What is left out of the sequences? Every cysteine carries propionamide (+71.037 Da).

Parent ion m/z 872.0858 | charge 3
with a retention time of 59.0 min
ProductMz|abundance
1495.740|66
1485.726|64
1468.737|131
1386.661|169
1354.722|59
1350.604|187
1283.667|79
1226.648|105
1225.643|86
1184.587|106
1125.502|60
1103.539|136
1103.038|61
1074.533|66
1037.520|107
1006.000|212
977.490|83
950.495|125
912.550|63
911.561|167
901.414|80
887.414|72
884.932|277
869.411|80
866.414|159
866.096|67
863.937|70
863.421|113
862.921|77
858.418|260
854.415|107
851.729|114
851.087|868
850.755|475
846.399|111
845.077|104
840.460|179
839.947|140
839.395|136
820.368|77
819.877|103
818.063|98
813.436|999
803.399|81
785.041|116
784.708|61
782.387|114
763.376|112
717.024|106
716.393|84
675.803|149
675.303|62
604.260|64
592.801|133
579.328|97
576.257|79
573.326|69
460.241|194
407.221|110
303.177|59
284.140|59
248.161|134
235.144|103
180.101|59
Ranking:
* VYM(ox)GHGGKPWVSDFSHPHYLAGR (99%)
Modifications: oxidation on M3
Intensity explained: 57%
Cleavages seen: 15 of 22
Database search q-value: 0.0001
Protein's organism: Homo sapiens
Observed mass: 2613.236 Da
Interpreted peaks: 813.436 -> y7; 851.087 -> prec-CH4SO 3+ 13C; 850.755 -> prec-CH4SO 3+; 884.932 -> y15 2+; 1006.000 -> y18 2+; 1386.661 -> y12; 866.414 -> prec-NH3 3+; 1103.539 -> y20 2+ 13C; 592.801 -> y10 2+; 950.495 -> y8; 785.041 -> y21 3+ 13C; 846.399 -> b8; 407.221 -> y7 2+; 1037.520 -> y9; 1184.587 -> y10; 235.144 -> a2; 579.328 -> y5; 716.393 -> y6; 977.490 -> y17 2+; 901.414 -> b16 2+; 576.257 -> a5; 866.096 -> prec-H2O 3+; 1074.533 -> y19 2+; 604.260 -> b5; 1485.726 -> y13; 1103.038 -> y20 2+; 784.708 -> y21 3+; 303.177 -> y3

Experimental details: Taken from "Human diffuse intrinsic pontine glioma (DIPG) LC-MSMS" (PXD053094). Species: Homo sapiens. Sample details: material: anti-Flag immunoprecipitate from whole-cell lysate; extract: Flag affinity pull-down, SDS-PAGE gel bands. Digestion of the proteins employed trypsin. MS2 spectra: HCD, acquired on Q Exactive HF.